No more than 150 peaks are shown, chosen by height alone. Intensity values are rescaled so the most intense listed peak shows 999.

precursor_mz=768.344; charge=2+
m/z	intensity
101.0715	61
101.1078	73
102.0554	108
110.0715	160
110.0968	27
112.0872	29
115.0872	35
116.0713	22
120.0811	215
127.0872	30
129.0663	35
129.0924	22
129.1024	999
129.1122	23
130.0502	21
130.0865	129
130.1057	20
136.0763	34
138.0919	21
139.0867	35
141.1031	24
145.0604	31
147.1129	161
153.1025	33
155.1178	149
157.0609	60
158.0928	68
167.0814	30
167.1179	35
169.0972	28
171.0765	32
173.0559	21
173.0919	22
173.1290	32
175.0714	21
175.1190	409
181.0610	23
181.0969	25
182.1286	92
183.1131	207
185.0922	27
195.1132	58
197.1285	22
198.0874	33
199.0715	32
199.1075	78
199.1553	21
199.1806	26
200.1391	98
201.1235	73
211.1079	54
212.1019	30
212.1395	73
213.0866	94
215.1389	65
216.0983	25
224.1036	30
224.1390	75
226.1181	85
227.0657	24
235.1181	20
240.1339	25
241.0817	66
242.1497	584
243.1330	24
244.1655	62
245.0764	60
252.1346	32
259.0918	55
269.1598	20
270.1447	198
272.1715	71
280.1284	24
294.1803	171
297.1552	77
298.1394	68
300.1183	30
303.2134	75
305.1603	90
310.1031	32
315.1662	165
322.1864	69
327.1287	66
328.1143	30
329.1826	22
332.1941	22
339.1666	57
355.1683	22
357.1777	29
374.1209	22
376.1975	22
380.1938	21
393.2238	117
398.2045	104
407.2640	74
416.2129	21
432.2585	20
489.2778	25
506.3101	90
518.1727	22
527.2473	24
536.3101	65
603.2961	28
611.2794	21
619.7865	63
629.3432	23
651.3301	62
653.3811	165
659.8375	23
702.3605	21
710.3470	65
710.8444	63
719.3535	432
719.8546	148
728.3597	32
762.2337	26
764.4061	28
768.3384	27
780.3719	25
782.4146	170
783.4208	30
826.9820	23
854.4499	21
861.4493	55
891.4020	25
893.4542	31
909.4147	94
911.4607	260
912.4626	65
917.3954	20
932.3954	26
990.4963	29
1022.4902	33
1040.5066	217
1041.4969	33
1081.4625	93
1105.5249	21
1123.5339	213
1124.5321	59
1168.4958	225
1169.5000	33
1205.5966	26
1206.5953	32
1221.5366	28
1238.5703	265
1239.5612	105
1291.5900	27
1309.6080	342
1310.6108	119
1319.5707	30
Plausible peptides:
1. KADT(+79.97)EEEFLAFR [0.99]
Formula: C65H99N16O25P
Monoisotopic mass: 1534.6705 Da
Bonds covered: 10 of 11
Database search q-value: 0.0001
Precursor neutral mass: 1534.673 Da
Order not fixed by the main ion series: K1-A2
Explained peaks:
ion	m/z
a1	101.1078
immonium E	102.0554
immonium R-NH3	112.0872
immonium F	120.0811
immonium R	129.1122
y1-NH3	158.0928
y1	175.1190
b2-H2O	182.1286
b2-NH3	183.1131
b2	200.1391
int(EE-H2O)	241.0817
int(EE)	259.0918
b3-H2O	297.1552
b3-NH3	298.1394
y2-NH3	305.1603
b3	315.1662
y2	322.1864
int(FLA)	332.1941
y3-NH3	376.1975
y3	393.2238
b4-H3PO4	398.2045
y4-NH3	489.2778
y4	506.3101
b5-H3PO4	527.2473
y10-H3PO4^2	619.7865
y5	653.3811
p-H3PO4^2	719.3535
p-H3PO4^2 M+1	719.8546
y6-H2O	764.4061
p^2	768.3384
y6	782.4146
y6 M+1	783.4208
y7-H2O	893.4542
y7	911.4607
y7 M+1	912.4626
b8-H3PO4	932.3954
y8-H2O	1022.4902
y8	1040.5066
y9-H3PO4	1123.5339
y9-H3PO4 M+1	1124.5321
y10-H3PO4	1238.5703
y11-H3PO4	1309.6080
y11-H3PO4 M+1	1310.6108

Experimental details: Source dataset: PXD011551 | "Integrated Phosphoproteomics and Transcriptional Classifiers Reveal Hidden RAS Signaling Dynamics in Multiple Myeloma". The sample derives from Homo sapiens. Experimental condition: health: multiple myeloma; strain: MM.1S; extract: phosphopeptide enrichment (Fe3+-IMAC). Peptides were generated by digestion with trypsin. The peptide ions were fragmented by HCD; the mass spectrometer was Q Exactive Plus.